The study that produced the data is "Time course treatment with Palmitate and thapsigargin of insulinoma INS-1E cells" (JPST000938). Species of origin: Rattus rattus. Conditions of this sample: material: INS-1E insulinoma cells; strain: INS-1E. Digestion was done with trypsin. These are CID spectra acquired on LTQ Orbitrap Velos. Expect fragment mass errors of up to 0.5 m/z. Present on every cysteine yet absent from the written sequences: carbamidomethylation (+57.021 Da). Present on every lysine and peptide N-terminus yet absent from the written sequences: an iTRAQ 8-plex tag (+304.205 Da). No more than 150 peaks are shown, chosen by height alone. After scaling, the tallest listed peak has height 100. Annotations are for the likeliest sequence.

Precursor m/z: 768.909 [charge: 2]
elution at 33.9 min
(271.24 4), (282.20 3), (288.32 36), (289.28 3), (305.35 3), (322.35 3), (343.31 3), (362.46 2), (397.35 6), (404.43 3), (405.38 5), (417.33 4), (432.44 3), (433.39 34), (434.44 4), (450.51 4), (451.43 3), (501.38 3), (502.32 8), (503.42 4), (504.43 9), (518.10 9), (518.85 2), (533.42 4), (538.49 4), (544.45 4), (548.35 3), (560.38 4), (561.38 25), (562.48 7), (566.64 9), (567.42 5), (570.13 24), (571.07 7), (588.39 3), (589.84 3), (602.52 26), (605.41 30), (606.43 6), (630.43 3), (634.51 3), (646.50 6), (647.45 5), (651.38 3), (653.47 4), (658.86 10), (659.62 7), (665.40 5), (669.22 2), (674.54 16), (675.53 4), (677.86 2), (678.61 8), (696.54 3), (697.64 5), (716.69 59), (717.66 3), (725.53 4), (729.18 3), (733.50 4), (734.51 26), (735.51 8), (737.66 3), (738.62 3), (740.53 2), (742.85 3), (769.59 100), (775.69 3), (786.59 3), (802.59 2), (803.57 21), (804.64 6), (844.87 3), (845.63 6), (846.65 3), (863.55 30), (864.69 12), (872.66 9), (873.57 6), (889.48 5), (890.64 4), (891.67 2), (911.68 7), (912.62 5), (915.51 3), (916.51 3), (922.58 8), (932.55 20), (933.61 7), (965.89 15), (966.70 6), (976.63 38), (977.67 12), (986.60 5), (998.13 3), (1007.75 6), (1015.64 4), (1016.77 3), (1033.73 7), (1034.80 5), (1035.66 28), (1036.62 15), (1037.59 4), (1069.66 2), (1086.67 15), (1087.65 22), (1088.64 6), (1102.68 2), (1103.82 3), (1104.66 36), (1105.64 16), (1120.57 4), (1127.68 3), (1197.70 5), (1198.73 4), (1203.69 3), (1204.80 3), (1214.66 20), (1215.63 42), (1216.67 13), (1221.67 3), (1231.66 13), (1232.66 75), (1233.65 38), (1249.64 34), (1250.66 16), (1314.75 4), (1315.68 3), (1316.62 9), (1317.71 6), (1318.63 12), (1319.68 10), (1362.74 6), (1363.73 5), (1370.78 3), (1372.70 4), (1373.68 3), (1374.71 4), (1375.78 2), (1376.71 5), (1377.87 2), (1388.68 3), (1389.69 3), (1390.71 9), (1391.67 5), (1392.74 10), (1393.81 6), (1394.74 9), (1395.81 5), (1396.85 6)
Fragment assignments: y2-NH3 271.24 | y2 288.32 | a1 405.38 | y3 417.33 | b1 433.39 | b1 isotope 434.44 | y4 504.43 | a2 533.42 | b2-NH3 544.45 | b2 561.38 | b2 isotope 562.48 | y5-NH3 588.39 | y5 605.41 | y5 isotope 606.43 | a3 646.50 | b3 674.54 | b3 isotope 675.53 | y6 734.51 | y6 isotope 735.51 | b4-NH3 786.59 | b4 803.57 | b4 isotope 804.64 | y7 863.55 | y7 isotope 864.69 | b5 932.55 | b5 isotope 933.61 | y8 976.63 | y8 isotope 977.67 | b6-H2O 1015.64 | b6 1033.73 | b6 isotope 1034.80 | y9-H2O 1086.67 | y9-NH3 1087.65 | y9-NH3 isotope 1088.64 | b7-H2O 1102.68 | y9 1104.66 | y9 isotope 1105.64 | b8-H2O 1231.66 | b8-NH3 1232.66 | b8-NH3 isotope 1233.65 | b8 1249.64 | b8 isotope 1250.66 | b9 1362.74 | b9 isotope 1363.73
Top candidate: QQLEETSEIR (0.99)
Mods: only the fixed ones; Molecular formula: C57[13C]7H109N18[15N]O24; Calculated mass: 1535.8098 Da; Intensity explained: 47%; Cleavages seen: 9 of 9; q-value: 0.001; Observed mass: 1535.803 Da; Order not fixed by the main ion series: none